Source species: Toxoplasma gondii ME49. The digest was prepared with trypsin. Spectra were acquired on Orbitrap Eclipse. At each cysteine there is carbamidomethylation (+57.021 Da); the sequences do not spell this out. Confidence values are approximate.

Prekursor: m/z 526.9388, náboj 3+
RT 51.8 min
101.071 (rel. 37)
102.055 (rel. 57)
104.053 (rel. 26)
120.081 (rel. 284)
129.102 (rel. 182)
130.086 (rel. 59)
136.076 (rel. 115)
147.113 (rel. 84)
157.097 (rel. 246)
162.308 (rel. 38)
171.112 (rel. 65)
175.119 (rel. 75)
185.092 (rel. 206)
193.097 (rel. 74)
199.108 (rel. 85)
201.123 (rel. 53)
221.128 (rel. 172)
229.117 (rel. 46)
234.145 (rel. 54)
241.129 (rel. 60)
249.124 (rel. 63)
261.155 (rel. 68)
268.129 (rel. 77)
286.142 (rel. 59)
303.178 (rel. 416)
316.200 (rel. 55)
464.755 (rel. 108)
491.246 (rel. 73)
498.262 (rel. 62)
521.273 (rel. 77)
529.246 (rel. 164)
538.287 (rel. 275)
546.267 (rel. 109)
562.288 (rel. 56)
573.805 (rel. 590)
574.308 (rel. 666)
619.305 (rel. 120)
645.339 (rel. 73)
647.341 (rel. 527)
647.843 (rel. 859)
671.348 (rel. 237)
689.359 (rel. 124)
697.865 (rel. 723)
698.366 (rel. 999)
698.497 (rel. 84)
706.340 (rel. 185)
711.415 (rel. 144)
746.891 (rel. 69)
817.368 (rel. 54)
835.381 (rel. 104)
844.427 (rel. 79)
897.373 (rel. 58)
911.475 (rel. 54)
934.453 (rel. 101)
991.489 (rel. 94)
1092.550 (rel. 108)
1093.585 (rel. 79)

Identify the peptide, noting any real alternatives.
SPTFAFTRPVGDAGR [firm]

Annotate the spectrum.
[(698.37, "y(13)^2 13C"), (697.87, "y(13)^2"), (574.31, "y(11)^2 13C"), (573.81, "y(11)^2"), (647.34, "y(12)^2"), (303.18, "y(3)"), (120.08, "imm F"), (538.29, "y(10)^2"), (157.10, "a(2)"), (671.35, "y(7)"), (185.09, "b(2)"), (221.13, "int TF-CO"), (464.76, "y(9)^2"), (199.11, "int PT"), (268.13, "b(3)-H2O"), (175.12, "y(1)"), (171.11, "int PT-CO"), (249.12, "int TF"), (286.14, "b(3)"), (911.48, "y(9)-NH3")]

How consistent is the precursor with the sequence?
Theory gives m/z 526.9390; the error is then -0.3 ppm.

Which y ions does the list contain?
y1, y3, y7, y9, y10, y11, y12 and y13.

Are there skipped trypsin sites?
No.

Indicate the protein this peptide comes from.
Uncharacterized protein (TGME49_252340, S8FDU5), residues 703 to 717.